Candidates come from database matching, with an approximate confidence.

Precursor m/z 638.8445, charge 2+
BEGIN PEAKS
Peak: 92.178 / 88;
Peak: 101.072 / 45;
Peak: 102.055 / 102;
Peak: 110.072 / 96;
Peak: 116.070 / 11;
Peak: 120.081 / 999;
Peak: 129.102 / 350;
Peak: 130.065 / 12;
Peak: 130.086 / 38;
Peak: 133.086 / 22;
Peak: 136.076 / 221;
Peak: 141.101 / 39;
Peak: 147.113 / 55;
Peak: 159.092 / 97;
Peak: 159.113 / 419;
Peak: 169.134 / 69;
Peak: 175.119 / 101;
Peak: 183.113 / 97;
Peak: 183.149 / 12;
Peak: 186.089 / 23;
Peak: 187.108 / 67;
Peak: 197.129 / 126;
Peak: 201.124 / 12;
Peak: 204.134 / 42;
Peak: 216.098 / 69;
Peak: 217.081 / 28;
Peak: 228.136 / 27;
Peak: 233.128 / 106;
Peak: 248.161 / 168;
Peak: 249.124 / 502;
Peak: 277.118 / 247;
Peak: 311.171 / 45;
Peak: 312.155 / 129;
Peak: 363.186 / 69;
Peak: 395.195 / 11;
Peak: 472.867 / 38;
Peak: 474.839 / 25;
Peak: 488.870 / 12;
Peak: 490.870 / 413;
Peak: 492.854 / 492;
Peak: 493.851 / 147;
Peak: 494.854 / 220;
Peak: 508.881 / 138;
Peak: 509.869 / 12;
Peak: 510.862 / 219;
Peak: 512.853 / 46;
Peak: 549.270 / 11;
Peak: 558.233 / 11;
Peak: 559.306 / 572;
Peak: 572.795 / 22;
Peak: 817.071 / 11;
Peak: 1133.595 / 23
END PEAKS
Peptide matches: {"FELNTLPVDTK": "95%"}
Molecular formula: C58H93N13O19
Precursor mass error: +2.6 ppm
Share of listed intensity explained: 46%
Bond coverage: 5 of 10
From protein: Staphylococcal-like nuclease CAN1 (CAN1, F4IZC5)
Species: Arabidopsis thaliana
Measured neutral mass: 1275.674 Da
Residues whose order the peaks leave open: F1-E2, L3-L6, P7-V8
Explained peaks:
  102.055 imm E
  120.081 imm F
  129.102 y1-H2O
  130.086 y1-NH3
  147.113 y1
  248.161 y2
  249.124 a2
  277.118 b2
  312.155 internal PVD
  363.186 y3
  559.306 y5

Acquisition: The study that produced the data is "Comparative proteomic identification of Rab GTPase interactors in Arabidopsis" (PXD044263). The sample under study is from Arabidopsis thaliana. Sample details: strain: Col-0; material: roots; treatment: naphthyl acetic acid; dose: 5 µM; time: 3 days after treatment (17 days growth); medium: 0.3x Murashige and Skoog, 1% sucrose, liquid; extract: anti-GFP co-immunoprecipitation of crosslinked microsomes. The sample was digested using trypsin. MS/MS acquired on Q Exactive.